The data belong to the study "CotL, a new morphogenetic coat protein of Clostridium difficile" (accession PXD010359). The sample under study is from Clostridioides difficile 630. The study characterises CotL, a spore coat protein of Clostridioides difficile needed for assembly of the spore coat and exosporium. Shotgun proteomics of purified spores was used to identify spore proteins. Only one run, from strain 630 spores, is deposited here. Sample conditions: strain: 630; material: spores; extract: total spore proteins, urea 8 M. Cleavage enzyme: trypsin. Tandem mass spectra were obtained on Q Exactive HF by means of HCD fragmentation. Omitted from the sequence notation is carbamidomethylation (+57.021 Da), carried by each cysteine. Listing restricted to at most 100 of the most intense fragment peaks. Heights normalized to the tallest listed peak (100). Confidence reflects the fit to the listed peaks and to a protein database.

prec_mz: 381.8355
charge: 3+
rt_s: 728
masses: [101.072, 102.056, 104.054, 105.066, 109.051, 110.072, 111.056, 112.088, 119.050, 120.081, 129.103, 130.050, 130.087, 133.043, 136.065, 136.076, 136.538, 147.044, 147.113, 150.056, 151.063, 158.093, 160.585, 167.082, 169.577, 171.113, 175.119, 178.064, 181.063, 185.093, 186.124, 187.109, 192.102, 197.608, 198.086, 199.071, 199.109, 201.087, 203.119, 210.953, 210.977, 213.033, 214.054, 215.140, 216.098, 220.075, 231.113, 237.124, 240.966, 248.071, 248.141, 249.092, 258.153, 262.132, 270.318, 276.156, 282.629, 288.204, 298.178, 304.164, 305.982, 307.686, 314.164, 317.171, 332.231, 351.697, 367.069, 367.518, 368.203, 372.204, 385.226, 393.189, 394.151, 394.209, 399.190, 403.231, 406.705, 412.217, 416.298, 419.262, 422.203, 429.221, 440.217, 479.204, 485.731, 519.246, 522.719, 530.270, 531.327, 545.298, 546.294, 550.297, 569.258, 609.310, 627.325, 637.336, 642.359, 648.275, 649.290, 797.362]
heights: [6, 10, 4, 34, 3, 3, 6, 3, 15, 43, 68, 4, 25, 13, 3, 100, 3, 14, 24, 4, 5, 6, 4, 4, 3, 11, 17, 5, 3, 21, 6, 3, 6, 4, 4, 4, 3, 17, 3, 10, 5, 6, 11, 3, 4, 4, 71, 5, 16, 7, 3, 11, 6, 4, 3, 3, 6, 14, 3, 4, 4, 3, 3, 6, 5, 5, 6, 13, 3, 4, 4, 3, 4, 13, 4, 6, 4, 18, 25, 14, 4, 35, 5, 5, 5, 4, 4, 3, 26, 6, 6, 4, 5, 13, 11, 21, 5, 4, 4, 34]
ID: VSCCSMSGKK
Match confidence: high
Modifications: only the fixed ones; Chemical formula: C43H78N14O16S3; Intensity explained: 21%; Bonds covered: 8 of 9; Protein match: Pyridoxamine 5'-phosphate oxidase family protein (CD630_02790, Q18D22); Protein positions: 117-126; Neutral mass: 1142.485 Da; Residues whose order the peaks leave open: G8-K9
Assignments: 104.054 immonium M, 129.103 y1-H2O, 130.087 y1-NH3, 133.043 immonium C(cam), 147.113 y1, 187.109 b2, 332.231 y3, 399.190 y7(2+), 419.262 y4, 479.204 y8(2+), 522.719 y9(2+), 550.297 y5, 637.336 y6, 797.362 y7